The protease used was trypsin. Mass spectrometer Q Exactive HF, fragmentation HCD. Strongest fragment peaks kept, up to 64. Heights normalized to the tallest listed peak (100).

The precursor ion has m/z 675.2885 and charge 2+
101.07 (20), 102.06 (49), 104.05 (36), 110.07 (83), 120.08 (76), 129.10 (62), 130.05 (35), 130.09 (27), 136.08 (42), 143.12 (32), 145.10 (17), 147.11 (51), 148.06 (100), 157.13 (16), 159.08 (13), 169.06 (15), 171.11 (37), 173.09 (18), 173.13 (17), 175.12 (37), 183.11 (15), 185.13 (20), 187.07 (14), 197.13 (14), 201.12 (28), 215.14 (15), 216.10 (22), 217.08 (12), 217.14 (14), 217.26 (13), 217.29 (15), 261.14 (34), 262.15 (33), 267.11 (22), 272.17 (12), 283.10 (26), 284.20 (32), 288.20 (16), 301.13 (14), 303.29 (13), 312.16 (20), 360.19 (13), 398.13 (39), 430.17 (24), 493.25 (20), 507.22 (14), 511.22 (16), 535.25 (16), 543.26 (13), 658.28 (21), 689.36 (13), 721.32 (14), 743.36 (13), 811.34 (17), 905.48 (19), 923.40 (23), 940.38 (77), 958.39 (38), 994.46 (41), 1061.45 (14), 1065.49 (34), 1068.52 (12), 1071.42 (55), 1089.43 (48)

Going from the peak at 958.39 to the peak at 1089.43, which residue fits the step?
The gap equals 131.04 and corresponds to methionine (M), which has a residue mass of 131.04.

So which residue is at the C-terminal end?
Glutamate, E.

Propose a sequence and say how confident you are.
EGNDLYHEMIE, probability 0.99

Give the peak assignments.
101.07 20 unassigned
102.06 49 a(1)
104.05 36 immonium M
110.07 83 immonium H
120.08 76 unassigned
129.10 62 unassigned
130.05 35 y(1)-H2O
130.09 27 unassigned
136.08 42 immonium Y
143.12 32 unassigned
145.10 17 unassigned
147.11 51 unassigned
148.06 100 y(1)
157.13 16 unassigned
159.08 13 a(2)
169.06 15 b(2)-H2O
171.11 37 unassigned
173.09 18 unassigned
173.13 17 unassigned
175.12 37 unassigned
183.11 15 unassigned
185.13 20 unassigned
187.07 14 b(2)
197.13 14 unassigned
201.12 28 unassigned
215.14 15 unassigned
216.10 22 unassigned
217.08 12 unassigned
217.14 14 unassigned
217.26 13 unassigned
217.29 15 unassigned
261.14 34 y(2)
262.15 33 unassigned
267.11 22 internal-HE
272.17 12 unassigned
283.10 26 b(3)-H2O
284.20 32 unassigned
288.20 16 unassigned
301.13 14 internal-YH
303.29 13 unassigned
312.16 20 unassigned
360.19 13 unassigned
398.13 39 b(4)-H2O
430.17 24 internal-YHE
493.25 20 unassigned
507.22 14 unassigned
511.22 16 unassigned
535.25 16 unassigned
543.26 13 internal-LYHE
658.28 21 y(5)
689.36 13 unassigned
721.32 14 unassigned
743.36 13 unassigned
811.34 17 b(7)-H2O
905.48 19 unassigned
923.40 23 unassigned
940.38 77 b(8)-H2O
958.39 38 b(8)
994.46 41 unassigned
1061.45 14 unassigned
1065.49 34 unassigned
1068.52 12 unassigned
1071.42 55 b(9)-H2O
1089.43 48 b(9)

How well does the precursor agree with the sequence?
The theoretical value, m/z 675.2875, yields a relative error of +1.4 ppm.

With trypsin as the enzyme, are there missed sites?
None present.

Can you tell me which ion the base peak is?
The signal at m/z 148.06 corresponds to y(1), namely the last residue (E), charge 1+.

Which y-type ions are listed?
y1, y2 and y5.